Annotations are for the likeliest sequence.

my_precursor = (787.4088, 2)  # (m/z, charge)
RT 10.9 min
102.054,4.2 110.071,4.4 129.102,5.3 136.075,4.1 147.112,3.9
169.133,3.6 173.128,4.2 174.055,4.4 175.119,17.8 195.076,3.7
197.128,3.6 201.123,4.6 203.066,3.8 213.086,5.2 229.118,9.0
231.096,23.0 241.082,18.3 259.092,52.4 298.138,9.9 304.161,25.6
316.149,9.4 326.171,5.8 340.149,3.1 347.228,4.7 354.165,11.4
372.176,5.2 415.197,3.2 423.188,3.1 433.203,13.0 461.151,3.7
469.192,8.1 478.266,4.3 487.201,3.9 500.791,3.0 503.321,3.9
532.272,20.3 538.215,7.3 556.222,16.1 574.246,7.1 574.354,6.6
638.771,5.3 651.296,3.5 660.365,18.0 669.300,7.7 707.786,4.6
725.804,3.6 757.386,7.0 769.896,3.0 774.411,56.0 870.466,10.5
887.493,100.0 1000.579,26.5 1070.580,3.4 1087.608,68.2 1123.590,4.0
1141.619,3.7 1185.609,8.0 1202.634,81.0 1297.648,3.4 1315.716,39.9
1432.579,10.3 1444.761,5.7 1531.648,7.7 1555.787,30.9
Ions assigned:
175.119  y_1
304.161  y_2
433.203  y_3
532.272  y_4
660.365  y_5
774.411  y_6
887.493  y_7
1000.579  y_8
500.791  y_8^2+
1087.608  y_9
1202.634  y_10
1315.716  y_11
1444.761  y_12
259.092  b_2
372.176  b_3
487.201  b_4
415.197  y_3-18
757.386  y_6-17
870.466  y_7-17
1070.580  y_9-17
1185.609  y_10-17
241.082  b_2-18
354.165  b_3-18
469.192  b_4-18
556.222  b_5-18
1123.590  b_10-18
102.054  a_1
231.096  a_2
173.128  int(SI-28)
201.123  int(SI)
203.066  int(DS)
229.118  int(ID)
298.138  int(IDS-18)
316.149  int(IDS)
Putative peptide: EEIDSILNKVEER
Confidence: confident, 99%
Modifications: none | Elemental formula: C66H112N18O26 | Calculated monoisotopic mass: 1572.7995 Da | Error: +2.2 ppm | Intensity explained: 80% | Bonds covered: 12 of 12 | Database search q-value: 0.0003 | Observed mass: 1572.803 Da

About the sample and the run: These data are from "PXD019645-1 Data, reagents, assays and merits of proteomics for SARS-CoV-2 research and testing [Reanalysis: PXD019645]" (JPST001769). Proteins were digested with trypsin. For these measurements the instrument was Orbitrap Fusion Lumos.